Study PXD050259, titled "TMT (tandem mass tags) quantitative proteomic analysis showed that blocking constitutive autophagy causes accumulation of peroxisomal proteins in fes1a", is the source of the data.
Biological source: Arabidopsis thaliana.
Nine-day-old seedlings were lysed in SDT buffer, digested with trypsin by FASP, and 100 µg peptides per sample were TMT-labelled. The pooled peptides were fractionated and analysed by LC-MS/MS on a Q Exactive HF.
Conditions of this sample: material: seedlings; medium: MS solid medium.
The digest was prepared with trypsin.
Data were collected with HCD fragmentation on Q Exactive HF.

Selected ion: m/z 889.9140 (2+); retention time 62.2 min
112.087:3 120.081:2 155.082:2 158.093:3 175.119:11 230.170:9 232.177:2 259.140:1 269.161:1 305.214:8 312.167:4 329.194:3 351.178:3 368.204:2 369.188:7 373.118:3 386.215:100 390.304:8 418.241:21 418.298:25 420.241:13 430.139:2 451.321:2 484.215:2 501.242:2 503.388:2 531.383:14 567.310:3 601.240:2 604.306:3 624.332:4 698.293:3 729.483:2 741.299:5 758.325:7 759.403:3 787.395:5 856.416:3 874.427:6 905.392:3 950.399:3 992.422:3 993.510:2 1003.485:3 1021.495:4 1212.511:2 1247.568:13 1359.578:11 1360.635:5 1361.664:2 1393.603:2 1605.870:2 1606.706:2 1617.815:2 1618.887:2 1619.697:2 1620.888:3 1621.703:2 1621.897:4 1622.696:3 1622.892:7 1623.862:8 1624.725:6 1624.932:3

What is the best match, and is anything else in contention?
[+304.2071]-DFGYSFPC[+57.0215]DGPGR
Assignment confidence: high, 99%

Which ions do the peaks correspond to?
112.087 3 Imm-R-NH3
120.081 2 Imm-F
155.082 2 int. GP
158.093 3 y1-NH3+
175.119 11 y1+
230.170 9 ?
232.177 2 ?
259.140 1 ?
269.161 1 ?
305.214 8 intact tag
312.167 4 y3-NH3+
329.194 3 y3+
351.178 3 ?
368.204 2 y4-H2O+
369.188 7 y4-NH3+
373.118 3 int. PC[+57.0215]D
386.215 100 y4+
390.304 8 ?
418.241 21 ?
418.298 25 ?
420.241 13 b1+
430.139 2 int. PC[+57.0215]DG
451.321 2 ?
484.215 2 y5-NH3+
501.242 2 y5+
503.388 2 ?
531.383 14 ?
567.310 3 b2+
601.240 2 ?
604.306 3 ?
624.332 4 b3+
698.293 3 ?
729.483 2 ?
741.299 5 y7-NH3+
758.325 7 y7+
759.403 3 a4+
787.395 5 b4+
856.416 3 b5-H2O+
874.427 6 b5+
905.392 3 y8+
950.399 3 ?
992.422 3 y9+
993.510 2 ?
1003.485 3 b6-H2O+
1021.495 4 b6+
1212.511 2 y11+
1247.568 13 ?
1359.578 11 y12+
1360.635 5 ?
1361.664 2 ?
1393.603 2 b9+
1605.870 2 ?
1606.706 2 ?
1617.815 2 ?
1618.887 2 ?
1619.697 2 ?
1620.888 3 ?
1621.703 2 ?
1621.897 4 ?
1622.696 3 ?
1622.892 7 ?
1623.862 8 ?
1624.725 6 ?
1624.932 3 ?

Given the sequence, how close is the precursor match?
The deviation from the calculated m/z of 889.9100 is +4.5 ppm.

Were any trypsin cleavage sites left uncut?
It has none.

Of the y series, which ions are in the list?
y1, y3, y4, y5, y7, y8, y9, y11 and y12.

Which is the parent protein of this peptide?
Photosystem I P700 chlorophyll a apoprotein A2 (psaB, P56767), residues 552 to 564; number of other genes with the same peptide: 2.